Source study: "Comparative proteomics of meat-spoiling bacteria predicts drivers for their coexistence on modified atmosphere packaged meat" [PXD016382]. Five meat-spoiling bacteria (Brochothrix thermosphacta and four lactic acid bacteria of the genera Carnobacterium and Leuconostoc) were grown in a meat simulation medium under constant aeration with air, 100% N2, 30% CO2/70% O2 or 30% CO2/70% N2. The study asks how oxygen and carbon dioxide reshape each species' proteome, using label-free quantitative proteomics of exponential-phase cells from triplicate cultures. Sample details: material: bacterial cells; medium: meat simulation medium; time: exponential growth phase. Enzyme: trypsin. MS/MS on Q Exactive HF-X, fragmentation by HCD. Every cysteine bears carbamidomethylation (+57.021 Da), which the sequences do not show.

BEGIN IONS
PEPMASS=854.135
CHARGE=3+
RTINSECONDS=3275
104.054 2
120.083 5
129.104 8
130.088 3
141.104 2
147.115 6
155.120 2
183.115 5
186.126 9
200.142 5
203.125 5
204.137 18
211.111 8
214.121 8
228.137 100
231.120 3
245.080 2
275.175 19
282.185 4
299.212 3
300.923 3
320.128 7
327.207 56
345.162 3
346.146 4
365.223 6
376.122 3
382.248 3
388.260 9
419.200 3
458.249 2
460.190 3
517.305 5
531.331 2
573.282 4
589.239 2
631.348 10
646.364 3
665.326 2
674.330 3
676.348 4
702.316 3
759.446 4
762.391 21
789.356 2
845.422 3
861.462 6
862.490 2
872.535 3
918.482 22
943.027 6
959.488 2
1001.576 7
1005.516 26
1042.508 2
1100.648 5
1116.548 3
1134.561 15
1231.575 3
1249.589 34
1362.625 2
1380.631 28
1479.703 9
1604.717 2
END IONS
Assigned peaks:
120.083 → Imm-F
129.104 → y1-18
130.088 → y1-17
147.115 → y1
320.128 → b3
419.200 → b4
531.331 → y4
646.364 → y5
665.326 → b13-18(2+)
674.330 → b13(2+)
676.348 → b6
759.446 → y6
872.535 → y7
943.027 → y17(2+)
959.488 → b9
1001.576 → y8
1100.648 → y9
Sequences that fit:
* GDFVKEPSVTEGTLVELIDQQKK, 90%
Modified residues: none | Formula: C113H186N28O39 | Matched intensity: 13% | Bonds covered: 12 of 22 | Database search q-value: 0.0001 | Protein: Class I SAM-dependent rRNA methyltransferase (RAK27_01130, A0AAW9JY28) | Order not fixed by the main ion series: G1-F3, K5-E6, P7-V9, T10-T13, Q20-K22
Further peaks fit a co-eluting peptide: INVMDESGVMNELAGK (2+, m/z 853.92): y2 204.137, b2 228.137, y3 275.175, b3 327.207, y4 388.260, b4 458.249, y5 517.305, b5 573.282, y6 631.348, y7 762.391, b7 789.356, y8 861.462, y9 918.482, y10 1005.516, y11 1134.561, y12 1249.589, y13 1380.631, y14 1479.703